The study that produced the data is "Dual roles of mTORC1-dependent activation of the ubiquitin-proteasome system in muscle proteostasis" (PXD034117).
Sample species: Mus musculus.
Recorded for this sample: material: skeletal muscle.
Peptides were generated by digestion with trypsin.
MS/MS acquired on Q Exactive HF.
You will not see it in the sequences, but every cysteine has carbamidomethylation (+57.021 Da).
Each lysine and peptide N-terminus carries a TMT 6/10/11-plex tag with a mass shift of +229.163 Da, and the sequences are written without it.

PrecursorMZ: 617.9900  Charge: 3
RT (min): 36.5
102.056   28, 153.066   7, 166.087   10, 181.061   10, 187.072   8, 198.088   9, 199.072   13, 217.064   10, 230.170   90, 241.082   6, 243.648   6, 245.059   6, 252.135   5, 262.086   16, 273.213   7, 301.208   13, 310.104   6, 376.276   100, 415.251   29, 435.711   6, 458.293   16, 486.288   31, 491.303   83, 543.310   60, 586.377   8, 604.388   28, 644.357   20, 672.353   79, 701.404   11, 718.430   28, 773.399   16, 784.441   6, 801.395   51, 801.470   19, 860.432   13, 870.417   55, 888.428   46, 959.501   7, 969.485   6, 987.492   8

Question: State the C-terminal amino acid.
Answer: Lysine (K)

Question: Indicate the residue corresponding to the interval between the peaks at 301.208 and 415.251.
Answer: The step is 114.043; asparagine (N) has residue mass 114.043 and matches it.

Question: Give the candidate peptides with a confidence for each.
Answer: ANAGEESVM[+15.9949]NLDK
Estimated confidence: near certain, 99%

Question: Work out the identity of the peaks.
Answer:
* 102.056 = Imm-E
* 187.072 = int(GE)
* 230.170 = cleaved tag
* 262.086 = int(M[+15.9949]N)
* 273.213 = a1
* 301.208 = b1
* 376.276 = y1
* 415.251 = b2
* 458.293 = a3
* 486.288 = b3
* 491.303 = y2
* 543.310 = b4
* 586.377 = y3-H2O
* 604.388 = y3
* 644.357 = a5
* 672.353 = b5
* 701.404 = y4-NH3
* 718.430 = y4
* 773.399 = a6
* 801.395 = b6
* 801.470 = y5-CH4SO
* 860.432 = a7
* 870.417 = b7-H2O
* 888.428 = b7
* 959.501 = a8
* 969.485 = b8-H2O
* 987.492 = b8